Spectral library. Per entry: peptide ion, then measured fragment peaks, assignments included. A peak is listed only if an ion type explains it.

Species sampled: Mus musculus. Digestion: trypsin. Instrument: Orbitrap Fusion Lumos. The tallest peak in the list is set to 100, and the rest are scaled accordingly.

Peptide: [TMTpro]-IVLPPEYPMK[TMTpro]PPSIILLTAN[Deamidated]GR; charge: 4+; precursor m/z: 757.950
136.075:29 [imm(Y)]
175.118:14 [y1]
211.143:8 [internal-LP]
227.102:8 [internal-PE]
232.139:35 [y2]
305.213:28 [cleaved tag]
324.154:18 [internal-PPE]
390.302:11 [a1]
418.297:39 [b1]
517.365:69 [b2]
519.251:9 [y5]
630.449:100 [b3]
632.335:9 [y6]
661.401:23 [internal-PMK[TMTpro]]
745.418:12 [y7]
953.596:11 [b6]
1155.669:13 [y11]
1252.723:54 [y12]
1777.055:8 [b10]
1913.118:19 [y15]
Estimated confidence: almost certain, 98%

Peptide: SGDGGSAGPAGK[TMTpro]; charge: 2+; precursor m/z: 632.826
145.060:12 [b2]
155.081:8 [internal-GP]
173.055:6 [internal-GD]
184.071:12 [internal-GGS-18]
202.082:10 [internal-GGS]
226.118:8 [internal-AGP]
230.076:10 [internal-GDG]
242.076:6 [b3-18]
260.087:10 [b3]
299.098:12 [b4-18]
305.214:11 [cleaved tag]
317.108:9 [b4]
356.119:15 [b5-18]
443.151:9 [b6-18]
451.319:29 [y1]
508.340:100 [y2]
514.188:7 [b7-18]
579.377:53 [y3]
676.430:87 [y4]
733.451:85 [y5]
804.488:21 [y6]
Estimated confidence: almost certain, 99%